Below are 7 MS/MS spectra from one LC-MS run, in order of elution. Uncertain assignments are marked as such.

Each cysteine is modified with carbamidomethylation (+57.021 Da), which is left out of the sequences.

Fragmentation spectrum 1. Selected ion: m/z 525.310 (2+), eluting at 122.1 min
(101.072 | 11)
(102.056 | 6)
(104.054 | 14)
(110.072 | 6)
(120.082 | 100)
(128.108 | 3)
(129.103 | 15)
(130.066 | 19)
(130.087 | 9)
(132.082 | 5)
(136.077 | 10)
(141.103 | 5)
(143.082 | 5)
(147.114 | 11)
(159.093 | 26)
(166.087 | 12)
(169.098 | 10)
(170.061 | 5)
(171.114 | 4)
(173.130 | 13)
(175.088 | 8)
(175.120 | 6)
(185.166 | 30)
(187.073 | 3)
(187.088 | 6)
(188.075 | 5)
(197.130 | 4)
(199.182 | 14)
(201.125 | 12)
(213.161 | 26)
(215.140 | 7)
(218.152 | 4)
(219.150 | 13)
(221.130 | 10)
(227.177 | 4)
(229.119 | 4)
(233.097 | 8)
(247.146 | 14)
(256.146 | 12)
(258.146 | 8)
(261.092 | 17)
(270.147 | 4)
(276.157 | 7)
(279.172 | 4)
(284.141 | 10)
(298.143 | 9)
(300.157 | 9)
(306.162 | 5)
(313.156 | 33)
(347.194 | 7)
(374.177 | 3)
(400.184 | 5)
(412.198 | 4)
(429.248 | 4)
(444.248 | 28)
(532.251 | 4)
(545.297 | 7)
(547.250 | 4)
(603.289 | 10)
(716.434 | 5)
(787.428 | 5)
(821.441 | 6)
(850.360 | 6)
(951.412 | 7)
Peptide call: LLFDVLEAK picked at isotope +2
Chance of being right: 45%
Fragment matches:
(101.072 | 11) [none]
(102.056 | 6) [immonium E]
(104.054 | 14) [none]
(110.072 | 6) [none]
(120.082 | 100) [immonium F]
(128.108 | 3) [none]
(129.103 | 15) [y1-18]
(130.066 | 19) [none]
(130.087 | 9) [y1-17]
(132.082 | 5) [none]
(136.077 | 10) [none]
(141.103 | 5) [none]
(143.082 | 5) [none]
(147.114 | 11) [y1]
(159.093 | 26) [none]
(166.087 | 12) [none]
(169.098 | 10) [none]
(170.061 | 5) [none]
(171.114 | 4) [none]
(173.130 | 13) [none]
(175.088 | 8) [none]
(175.120 | 6) [none]
(185.166 | 30) [none]
(187.073 | 3) [none]
(187.088 | 6) [none]
(188.075 | 5) [none]
(197.130 | 4) [none]
(199.182 | 14) [a2]
(201.125 | 12) [y2-17]
(213.161 | 26) [none]
(215.140 | 7) [none]
(218.152 | 4) [y2]
(219.150 | 13) [none]
(221.130 | 10) [none]
(227.177 | 4) [b2]
(229.119 | 4) [none]
(233.097 | 8) [none]
(247.146 | 14) [none]
(256.146 | 12) [none]
(258.146 | 8) [none]
(261.092 | 17) [none]
(270.147 | 4) [none]
(276.157 | 7) [none]
(279.172 | 4) [none]
(284.141 | 10) [none]
(298.143 | 9) [none]
(300.157 | 9) [none]
(306.162 | 5) [none]
(313.156 | 33) [none]
(347.194 | 7) [y3]
(374.177 | 3) [none]
(400.184 | 5) [none]
(412.198 | 4) [none]
(429.248 | 4) [none]
(444.248 | 28) [none]
(532.251 | 4) [none]
(545.297 | 7) [none]
(547.250 | 4) [none]
(603.289 | 10) [none]
(716.434 | 5) [none]
(787.428 | 5) [none]
(821.441 | 6) [y7]
(850.360 | 6) [none]
(951.412 | 7) [none]

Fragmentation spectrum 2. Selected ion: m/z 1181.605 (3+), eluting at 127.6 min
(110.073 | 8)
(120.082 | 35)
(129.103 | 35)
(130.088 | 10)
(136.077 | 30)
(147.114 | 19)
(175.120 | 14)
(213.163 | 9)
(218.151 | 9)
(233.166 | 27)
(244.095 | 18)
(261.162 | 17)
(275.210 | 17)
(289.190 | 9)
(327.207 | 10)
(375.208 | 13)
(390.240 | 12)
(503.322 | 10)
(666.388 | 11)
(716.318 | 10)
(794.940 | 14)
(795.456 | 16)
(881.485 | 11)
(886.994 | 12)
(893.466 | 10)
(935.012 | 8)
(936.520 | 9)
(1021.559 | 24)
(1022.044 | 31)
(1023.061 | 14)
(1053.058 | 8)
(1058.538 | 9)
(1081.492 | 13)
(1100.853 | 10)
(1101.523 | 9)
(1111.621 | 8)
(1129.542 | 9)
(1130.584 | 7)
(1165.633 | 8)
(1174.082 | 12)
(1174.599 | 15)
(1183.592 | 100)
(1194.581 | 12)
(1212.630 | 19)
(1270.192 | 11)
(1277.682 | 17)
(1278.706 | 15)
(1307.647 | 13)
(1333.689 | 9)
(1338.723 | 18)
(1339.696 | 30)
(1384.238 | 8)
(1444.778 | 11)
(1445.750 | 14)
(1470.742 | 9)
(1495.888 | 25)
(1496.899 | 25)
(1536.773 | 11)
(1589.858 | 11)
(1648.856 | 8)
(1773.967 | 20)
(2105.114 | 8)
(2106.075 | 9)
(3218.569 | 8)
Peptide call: IFNEDGTVEIGYVTSGSPSPTLGGNIAQAYIDKK picked at isotope +1
Chance of being right: 90%
Fragment matches:
(110.073 | 8) [none]
(120.082 | 35) [immonium F]
(129.103 | 35) [y1-18]
(130.088 | 10) [y1-17]
(136.077 | 30) [immonium Y]
(147.114 | 19) [y1]
(175.120 | 14) [none]
(213.163 | 9) [none]
(218.151 | 9) [none]
(233.166 | 27) [a2]
(244.095 | 18) [none]
(261.162 | 17) [b2]
(275.210 | 17) [y2]
(289.190 | 9) [none]
(327.207 | 10) [none]
(375.208 | 13) [b3]
(390.240 | 12) [y3]
(503.322 | 10) [y4]
(666.388 | 11) [y5]
(716.318 | 10) [none]
(794.940 | 14) [y15(2+)]
(795.456 | 16) [none]
(881.485 | 11) [none]
(886.994 | 12) [y17(2+)]
(893.466 | 10) [none]
(935.012 | 8) [none]
(936.520 | 9) [y8]
(1021.559 | 24) [none]
(1022.044 | 31) [none]
(1023.061 | 14) [none]
(1053.058 | 8) [y21(2+)]
(1058.538 | 9) [none]
(1081.492 | 13) [none]
(1100.853 | 10) [none]
(1101.523 | 9) [b10-17]
(1111.621 | 8) [none]
(1129.542 | 9) [none]
(1130.584 | 7) [none]
(1165.633 | 8) [none]
(1174.082 | 12) [none]
(1174.599 | 15) [none]
(1183.592 | 100) [none]
(1194.581 | 12) [none]
(1212.630 | 19) [y24(2+)]
(1270.192 | 11) [none]
(1277.682 | 17) [y12]
(1278.706 | 15) [none]
(1307.647 | 13) [none]
(1333.689 | 9) [y26(2+)]
(1338.723 | 18) [none]
(1339.696 | 30) [none]
(1384.238 | 8) [none]
(1444.778 | 11) [none]
(1445.750 | 14) [none]
(1470.742 | 9) [none]
(1495.888 | 25) [none]
(1496.899 | 25) [none]
(1536.773 | 11) [none]
(1589.858 | 11) [none]
(1648.856 | 8) [none]
(1773.967 | 20) [none]
(2105.114 | 8) [y21]
(2106.075 | 9) [none]
(3218.569 | 8) [none]

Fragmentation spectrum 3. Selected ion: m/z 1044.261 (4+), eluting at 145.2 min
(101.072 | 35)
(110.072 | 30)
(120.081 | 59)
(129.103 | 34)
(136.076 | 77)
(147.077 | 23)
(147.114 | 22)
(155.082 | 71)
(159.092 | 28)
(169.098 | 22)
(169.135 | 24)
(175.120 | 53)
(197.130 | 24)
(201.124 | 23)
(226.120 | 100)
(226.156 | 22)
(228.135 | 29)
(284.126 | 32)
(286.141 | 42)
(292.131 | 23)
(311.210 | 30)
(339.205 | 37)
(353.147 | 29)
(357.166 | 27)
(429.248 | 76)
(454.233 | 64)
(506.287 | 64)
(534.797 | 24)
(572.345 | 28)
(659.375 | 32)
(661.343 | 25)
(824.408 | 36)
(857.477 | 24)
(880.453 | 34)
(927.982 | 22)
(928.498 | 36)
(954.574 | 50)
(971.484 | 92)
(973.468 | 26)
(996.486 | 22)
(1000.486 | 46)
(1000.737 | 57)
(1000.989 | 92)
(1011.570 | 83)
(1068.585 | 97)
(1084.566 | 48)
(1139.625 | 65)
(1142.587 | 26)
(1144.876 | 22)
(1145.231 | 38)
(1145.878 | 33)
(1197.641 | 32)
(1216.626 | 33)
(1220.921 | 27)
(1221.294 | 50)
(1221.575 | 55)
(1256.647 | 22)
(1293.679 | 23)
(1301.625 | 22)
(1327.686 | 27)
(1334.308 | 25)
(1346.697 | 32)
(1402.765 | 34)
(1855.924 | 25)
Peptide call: SSPGALDLSEEDFQEHFGFPKPSTDKELIFYCLGGVR picked at isotope +1
Chance of being right: 90%
Fragment matches:
(101.072 | 35) [immonium Q]
(110.072 | 30) [immonium H]
(120.081 | 59) [immonium F]
(129.103 | 34) [none]
(136.076 | 77) [immonium Y]
(147.077 | 23) [a2]
(147.114 | 22) [none]
(155.082 | 71) [none]
(159.092 | 28) [none]
(169.098 | 22) [none]
(169.135 | 24) [none]
(175.120 | 53) [y1]
(197.130 | 24) [none]
(201.124 | 23) [none]
(226.120 | 100) [int. PGA]
(226.156 | 22) [none]
(228.135 | 29) [int. LGG]
(284.126 | 32) [none]
(286.141 | 42) [int. PST]
(292.131 | 23) [none]
(311.210 | 30) [none]
(339.205 | 37) [int. PGAL]
(353.147 | 29) [none]
(357.166 | 27) [none]
(429.248 | 76) [none]
(454.233 | 64) [int. PGALD]
(506.287 | 64) [none]
(534.797 | 24) [none]
(572.345 | 28) [none]
(659.375 | 32) [none]
(661.343 | 25) [y6]
(824.408 | 36) [y7]
(857.477 | 24) [none]
(880.453 | 34) [none]
(927.982 | 22) [y16(2+)]
(928.498 | 36) [none]
(954.574 | 50) [none]
(971.484 | 92) [y8]
(973.468 | 26) [none]
(996.486 | 22) [none]
(1000.486 | 46) [y35(4+)]
(1000.737 | 57) [y35(4+) isotope]
(1000.989 | 92) [y35(4+) 2nd isotope]
(1011.570 | 83) [none]
(1068.585 | 97) [none]
(1084.566 | 48) [y9]
(1139.625 | 65) [none]
(1142.587 | 26) [y20(2+)]
(1144.876 | 22) [y29(3+)]
(1145.231 | 38) [none]
(1145.878 | 33) [none]
(1197.641 | 32) [y10]
(1216.626 | 33) [none]
(1220.921 | 27) [y31(3+)]
(1221.294 | 50) [none]
(1221.575 | 55) [none]
(1256.647 | 22) [none]
(1293.679 | 23) [none]
(1301.625 | 22) [none]
(1327.686 | 27) [none]
(1334.308 | 25) [none]
(1346.697 | 32) [none]
(1402.765 | 34) [none]
(1855.924 | 25) [none]

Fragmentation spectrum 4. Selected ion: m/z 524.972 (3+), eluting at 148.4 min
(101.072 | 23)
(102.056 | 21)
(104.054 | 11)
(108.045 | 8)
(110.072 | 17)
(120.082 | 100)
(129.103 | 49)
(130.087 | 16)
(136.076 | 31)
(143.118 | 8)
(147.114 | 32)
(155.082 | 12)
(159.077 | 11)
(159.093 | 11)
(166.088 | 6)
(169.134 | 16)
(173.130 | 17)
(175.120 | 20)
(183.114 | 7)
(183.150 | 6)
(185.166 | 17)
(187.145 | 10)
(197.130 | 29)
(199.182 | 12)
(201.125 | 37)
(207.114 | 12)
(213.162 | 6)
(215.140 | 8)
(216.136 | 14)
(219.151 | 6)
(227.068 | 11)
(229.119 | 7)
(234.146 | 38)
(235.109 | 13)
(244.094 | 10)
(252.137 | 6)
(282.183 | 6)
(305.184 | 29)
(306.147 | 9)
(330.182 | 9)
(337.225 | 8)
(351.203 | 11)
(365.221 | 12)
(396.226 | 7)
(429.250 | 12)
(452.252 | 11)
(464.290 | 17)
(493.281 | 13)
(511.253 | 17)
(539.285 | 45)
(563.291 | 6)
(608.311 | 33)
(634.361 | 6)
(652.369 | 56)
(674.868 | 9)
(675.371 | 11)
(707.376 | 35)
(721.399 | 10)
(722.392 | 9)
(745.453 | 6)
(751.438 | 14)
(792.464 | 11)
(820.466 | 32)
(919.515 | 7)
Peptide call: VPPGIQDLVISFASK picked at isotope +2
Chance of being right: 99%
Fragment matches:
(101.072 | 23) [immonium Q]
(102.056 | 21) [none]
(104.054 | 11) [none]
(108.045 | 8) [none]
(110.072 | 17) [none]
(120.082 | 100) [immonium F]
(129.103 | 49) [y1-18]
(130.087 | 16) [y1-17]
(136.076 | 31) [none]
(143.118 | 8) [none]
(147.114 | 32) [y1]
(155.082 | 12) [int. PG]
(159.077 | 11) [int. AS]
(159.093 | 11) [none]
(166.088 | 6) [none]
(169.134 | 16) [a2]
(173.130 | 17) [int. IS-28]
(175.120 | 20) [none]
(183.114 | 7) [int. IS-18]
(183.150 | 6) [none]
(185.166 | 17) [int. LV-28]
(187.145 | 10) [none]
(197.130 | 29) [b2]
(199.182 | 12) [none]
(201.125 | 37) [int. IS]
(207.114 | 12) [int. SF-28]
(213.162 | 6) [int. LV]
(215.140 | 8) [none]
(216.136 | 14) [y2-18]
(219.151 | 6) [none]
(227.068 | 11) [none]
(229.119 | 7) [int. DL]
(234.146 | 38) [y2]
(235.109 | 13) [int. SF]
(244.094 | 10) [int. QD]
(252.137 | 6) [int. PPG]
(282.183 | 6) [none]
(305.184 | 29) [y3]
(306.147 | 9) [int. SFA]
(330.182 | 9) [none]
(337.225 | 8) [none]
(351.203 | 11) [b4]
(365.221 | 12) [int. PPGI]
(396.226 | 7) [int. PGIQ]
(429.250 | 12) [none]
(452.252 | 11) [y4]
(464.290 | 17) [b5]
(493.281 | 13) [int. PPGIQ]
(511.253 | 17) [int. PGIQD]
(539.285 | 45) [y5]
(563.291 | 6) [none]
(608.311 | 33) [int. PPGIQD]
(634.361 | 6) [y6-18]
(652.369 | 56) [y6]
(674.868 | 9) [none]
(675.371 | 11) [none]
(707.376 | 35) [b7]
(721.399 | 10) [none]
(722.392 | 9) [none]
(745.453 | 6) [none]
(751.438 | 14) [y7]
(792.464 | 11) [a8]
(820.466 | 32) [b8]
(919.515 | 7) [none]

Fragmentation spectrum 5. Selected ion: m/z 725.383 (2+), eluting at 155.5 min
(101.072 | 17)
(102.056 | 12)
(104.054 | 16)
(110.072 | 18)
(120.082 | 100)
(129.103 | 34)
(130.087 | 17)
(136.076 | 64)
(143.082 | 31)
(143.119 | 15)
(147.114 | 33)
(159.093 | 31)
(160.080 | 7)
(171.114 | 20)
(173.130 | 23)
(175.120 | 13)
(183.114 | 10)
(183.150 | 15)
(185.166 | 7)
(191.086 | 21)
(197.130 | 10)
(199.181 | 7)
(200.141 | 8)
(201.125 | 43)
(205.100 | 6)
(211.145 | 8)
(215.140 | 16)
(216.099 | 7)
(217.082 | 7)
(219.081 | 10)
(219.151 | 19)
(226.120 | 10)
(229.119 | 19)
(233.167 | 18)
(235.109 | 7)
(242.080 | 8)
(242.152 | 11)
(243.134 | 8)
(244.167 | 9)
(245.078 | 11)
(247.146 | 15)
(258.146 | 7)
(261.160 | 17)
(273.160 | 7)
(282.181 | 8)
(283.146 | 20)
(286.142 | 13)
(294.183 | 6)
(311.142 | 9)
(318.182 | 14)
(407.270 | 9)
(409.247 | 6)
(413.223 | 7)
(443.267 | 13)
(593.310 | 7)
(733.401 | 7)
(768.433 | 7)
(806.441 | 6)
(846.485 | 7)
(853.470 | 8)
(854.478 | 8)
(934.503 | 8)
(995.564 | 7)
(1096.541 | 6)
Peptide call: SMGSQIIYYFLK
Chance of being right: 65%
Fragment matches:
(101.072 | 17) [immonium Q]
(102.056 | 12) [none]
(104.054 | 16) [immonium M]
(110.072 | 18) [none]
(120.082 | 100) [immonium F]
(129.103 | 34) [y1-18]
(130.087 | 17) [y1-17]
(136.076 | 64) [immonium Y]
(143.082 | 31) [none]
(143.119 | 15) [none]
(147.114 | 33) [y1]
(159.093 | 31) [none]
(160.080 | 7) [none]
(171.114 | 20) [none]
(173.130 | 23) [none]
(175.120 | 13) [none]
(183.114 | 10) [none]
(183.150 | 15) [none]
(185.166 | 7) [none]
(191.086 | 21) [a2]
(197.130 | 10) [none]
(199.181 | 7) [none]
(200.141 | 8) [none]
(201.125 | 43) [none]
(205.100 | 6) [none]
(211.145 | 8) [none]
(215.140 | 16) [none]
(216.099 | 7) [none]
(217.082 | 7) [none]
(219.081 | 10) [b2]
(219.151 | 19) [none]
(226.120 | 10) [none]
(229.119 | 19) [none]
(233.167 | 18) [none]
(235.109 | 7) [none]
(242.080 | 8) [none]
(242.152 | 11) [none]
(243.134 | 8) [none]
(244.167 | 9) [none]
(245.078 | 11) [none]
(247.146 | 15) [none]
(258.146 | 7) [none]
(261.160 | 17) [none]
(273.160 | 7) [none]
(282.181 | 8) [none]
(283.146 | 20) [none]
(286.142 | 13) [none]
(294.183 | 6) [none]
(311.142 | 9) [none]
(318.182 | 14) [none]
(407.270 | 9) [y3]
(409.247 | 6) [none]
(413.223 | 7) [none]
(443.267 | 13) [none]
(593.310 | 7) [none]
(733.401 | 7) [y5]
(768.433 | 7) [none]
(806.441 | 6) [none]
(846.485 | 7) [y6]
(853.470 | 8) [none]
(854.478 | 8) [none]
(934.503 | 8) [none]
(995.564 | 7) [none]
(1096.541 | 6) [none]

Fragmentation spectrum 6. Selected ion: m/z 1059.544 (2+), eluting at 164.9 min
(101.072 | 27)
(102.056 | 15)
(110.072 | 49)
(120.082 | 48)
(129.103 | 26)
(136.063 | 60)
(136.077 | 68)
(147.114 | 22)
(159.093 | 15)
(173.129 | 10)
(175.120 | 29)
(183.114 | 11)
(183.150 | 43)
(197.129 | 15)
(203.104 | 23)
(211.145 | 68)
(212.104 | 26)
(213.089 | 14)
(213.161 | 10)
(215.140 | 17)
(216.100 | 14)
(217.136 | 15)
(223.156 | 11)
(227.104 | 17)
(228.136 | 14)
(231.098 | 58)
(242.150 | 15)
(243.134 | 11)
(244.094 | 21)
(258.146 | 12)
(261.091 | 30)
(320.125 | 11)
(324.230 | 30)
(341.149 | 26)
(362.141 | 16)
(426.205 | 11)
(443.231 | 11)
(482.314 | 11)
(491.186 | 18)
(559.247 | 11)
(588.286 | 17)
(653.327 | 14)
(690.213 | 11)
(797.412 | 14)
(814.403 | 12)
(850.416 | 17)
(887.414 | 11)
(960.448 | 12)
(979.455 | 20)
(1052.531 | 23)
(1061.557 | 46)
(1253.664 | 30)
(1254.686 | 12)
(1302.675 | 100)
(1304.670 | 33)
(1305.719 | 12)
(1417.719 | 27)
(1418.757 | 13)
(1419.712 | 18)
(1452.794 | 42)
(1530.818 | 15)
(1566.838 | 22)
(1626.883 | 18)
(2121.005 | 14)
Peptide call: TEMEPLLPLIENFEQQGK picked at isotope +2
Chance of being right: 90%
Fragment matches:
(101.072 | 27) [immonium Q]
(102.056 | 15) [immonium E]
(110.072 | 49) [none]
(120.082 | 48) [immonium F]
(129.103 | 26) [y1-18]
(136.063 | 60) [none]
(136.077 | 68) [none]
(147.114 | 22) [y1]
(159.093 | 15) [none]
(173.129 | 10) [none]
(175.120 | 29) [none]
(183.114 | 11) [none]
(183.150 | 43) [none]
(197.129 | 15) [none]
(203.104 | 23) [a2]
(211.145 | 68) [none]
(212.104 | 26) [none]
(213.089 | 14) [b2-18]
(213.161 | 10) [none]
(215.140 | 17) [none]
(216.100 | 14) [none]
(217.136 | 15) [none]
(223.156 | 11) [none]
(227.104 | 17) [none]
(228.136 | 14) [none]
(231.098 | 58) [b2]
(242.150 | 15) [none]
(243.134 | 11) [none]
(244.094 | 21) [none]
(258.146 | 12) [none]
(261.091 | 30) [none]
(320.125 | 11) [none]
(324.230 | 30) [int. PLL]
(341.149 | 26) [none]
(362.141 | 16) [b3]
(426.205 | 11) [none]
(443.231 | 11) [y4-17]
(482.314 | 11) [none]
(491.186 | 18) [b4]
(559.247 | 11) [none]
(588.286 | 17) [none]
(653.327 | 14) [none]
(690.213 | 11) [none]
(797.412 | 14) [none]
(814.403 | 12) [b7]
(850.416 | 17) [y7]
(887.414 | 11) [none]
(960.448 | 12) [none]
(979.455 | 20) [y8]
(1052.531 | 23) [none]
(1061.557 | 46) [none]
(1253.664 | 30) [none]
(1254.686 | 12) [none]
(1302.675 | 100) [y11]
(1304.670 | 33) [none]
(1305.719 | 12) [none]
(1417.719 | 27) [none]
(1418.757 | 13) [none]
(1419.712 | 18) [none]
(1452.794 | 42) [none]
(1530.818 | 15) [none]
(1566.838 | 22) [none]
(1626.883 | 18) [none]
(2121.005 | 14) [none]

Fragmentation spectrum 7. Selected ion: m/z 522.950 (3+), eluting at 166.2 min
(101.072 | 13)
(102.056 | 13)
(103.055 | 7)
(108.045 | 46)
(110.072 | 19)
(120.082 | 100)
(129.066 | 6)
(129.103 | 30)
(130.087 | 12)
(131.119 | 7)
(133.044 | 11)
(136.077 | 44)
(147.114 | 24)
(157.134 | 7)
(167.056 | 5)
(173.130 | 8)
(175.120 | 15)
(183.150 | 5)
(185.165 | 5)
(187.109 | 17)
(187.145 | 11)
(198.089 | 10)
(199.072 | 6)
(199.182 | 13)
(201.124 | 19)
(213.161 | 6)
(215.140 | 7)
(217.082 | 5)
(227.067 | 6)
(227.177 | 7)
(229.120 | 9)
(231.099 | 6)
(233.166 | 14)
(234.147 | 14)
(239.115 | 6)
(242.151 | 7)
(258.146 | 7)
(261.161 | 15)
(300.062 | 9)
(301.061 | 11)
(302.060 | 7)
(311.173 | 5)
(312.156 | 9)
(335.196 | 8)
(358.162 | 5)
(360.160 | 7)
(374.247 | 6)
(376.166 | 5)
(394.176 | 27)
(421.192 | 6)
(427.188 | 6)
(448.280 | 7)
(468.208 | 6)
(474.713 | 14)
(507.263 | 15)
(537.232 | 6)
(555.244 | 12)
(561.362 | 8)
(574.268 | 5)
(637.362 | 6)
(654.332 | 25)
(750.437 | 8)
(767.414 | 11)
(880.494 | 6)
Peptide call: EDIQSLLIFLCSK picked at isotope +1
Chance of being right: 99%
Fragment matches:
(101.072 | 13) [immonium Q]
(102.056 | 13) [a1]
(103.055 | 7) [none]
(108.045 | 46) [none]
(110.072 | 19) [none]
(120.082 | 100) [immonium F]
(129.066 | 6) [none]
(129.103 | 30) [y1-18]
(130.087 | 12) [y1-17]
(131.119 | 7) [none]
(133.044 | 11) [immonium C(cam)]
(136.077 | 44) [none]
(147.114 | 24) [y1]
(157.134 | 7) [none]
(167.056 | 5) [none]
(173.130 | 8) [none]
(175.120 | 15) [none]
(183.150 | 5) [none]
(185.165 | 5) [none]
(187.109 | 17) [none]
(187.145 | 11) [none]
(198.089 | 10) [none]
(199.072 | 6) [none]
(199.182 | 13) [none]
(201.124 | 19) [none]
(213.161 | 6) [none]
(215.140 | 7) [none]
(217.082 | 5) [a2]
(227.067 | 6) [b2-18]
(227.177 | 7) [none]
(229.120 | 9) [none]
(231.099 | 6) [none]
(233.166 | 14) [none]
(234.147 | 14) [y2]
(239.115 | 6) [none]
(242.151 | 7) [none]
(258.146 | 7) [none]
(261.161 | 15) [none]
(300.062 | 9) [none]
(301.061 | 11) [none]
(302.060 | 7) [none]
(311.173 | 5) [none]
(312.156 | 9) [none]
(335.196 | 8) [none]
(358.162 | 5) [b3]
(360.160 | 7) [none]
(374.247 | 6) [int. LIF]
(376.166 | 5) [y3-18]
(394.176 | 27) [y3]
(421.192 | 6) [int. FLC]
(427.188 | 6) [none]
(448.280 | 7) [none]
(468.208 | 6) [b4-18]
(474.713 | 14) [none]
(507.263 | 15) [y4]
(537.232 | 6) [none]
(555.244 | 12) [b5-18]
(561.362 | 8) [none]
(574.268 | 5) [none]
(637.362 | 6) [none]
(654.332 | 25) [y5]
(750.437 | 8) [none]
(767.414 | 11) [y6]
(880.494 | 6) [y7]

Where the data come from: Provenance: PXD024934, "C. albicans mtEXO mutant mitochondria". Organism(s): Candida albicans. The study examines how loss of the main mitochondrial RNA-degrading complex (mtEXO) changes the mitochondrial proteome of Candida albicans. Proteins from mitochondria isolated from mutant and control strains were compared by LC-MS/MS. Recorded for this sample: material: isolated mitochondria; extract: FASP trypsin digest. For digestion, trypsin was used. Fragment spectra were generated by HCD and measured on LTQ Orbitrap Elite.